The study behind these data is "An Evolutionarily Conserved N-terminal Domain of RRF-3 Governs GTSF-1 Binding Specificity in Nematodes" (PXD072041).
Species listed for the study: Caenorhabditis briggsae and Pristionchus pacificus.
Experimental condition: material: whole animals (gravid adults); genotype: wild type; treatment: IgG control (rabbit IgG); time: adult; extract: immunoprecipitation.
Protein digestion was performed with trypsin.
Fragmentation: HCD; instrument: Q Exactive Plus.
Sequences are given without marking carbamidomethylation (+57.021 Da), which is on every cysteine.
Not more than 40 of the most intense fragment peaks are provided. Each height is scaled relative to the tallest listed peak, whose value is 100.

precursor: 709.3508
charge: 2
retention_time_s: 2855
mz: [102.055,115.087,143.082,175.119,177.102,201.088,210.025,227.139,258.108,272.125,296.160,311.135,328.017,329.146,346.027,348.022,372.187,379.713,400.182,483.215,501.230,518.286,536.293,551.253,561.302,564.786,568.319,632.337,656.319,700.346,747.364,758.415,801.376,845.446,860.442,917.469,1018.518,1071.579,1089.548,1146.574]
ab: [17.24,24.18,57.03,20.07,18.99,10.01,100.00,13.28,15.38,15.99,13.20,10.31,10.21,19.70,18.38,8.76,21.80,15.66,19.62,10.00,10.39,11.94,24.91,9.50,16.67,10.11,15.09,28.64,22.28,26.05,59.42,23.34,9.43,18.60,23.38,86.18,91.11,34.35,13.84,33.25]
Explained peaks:
| m/z | ion |
|---|---|
| 175.119 | y1 |
| 561.302 | y5 |
| 632.337 | y6 |
| 747.364 | y7 |
| 860.442 | y8 |
| 917.469 | y9 |
| 1018.518 | y10 |
| 1089.548 | y11 |
| 1146.574 | y12 |
| 143.082 | b2 |
| 272.125 | b3 |
| 329.146 | b4 |
| 400.182 | b5 |
| 501.230 | b6 |
| 564.786 | y12-H2O²⁺ |
| 311.135 | b4-H2O |
| 115.087 | a2 |
| 372.187 | a5 |
| 700.346 | precursor-H2O²⁺ |
| 201.088 | int. AE |
| 258.108 | int. AEG |
| 102.055 | imm(E) |
Best hit: AAEGATGLDASEAVR
Est. probability: 0.99
PTMs: none; Chemical formula: C57H96N18O24; Theoretical neutral mass: 1416.6845 Da; Precursor error: +1.8 ppm; Bond coverage: 10 of 14; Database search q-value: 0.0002; Protein: Signal recognition particle subunit SRP68 (WBGene00108580, A0A2A6CSX7); Location: 513-527; Precursor neutral mass: 1416.687 Da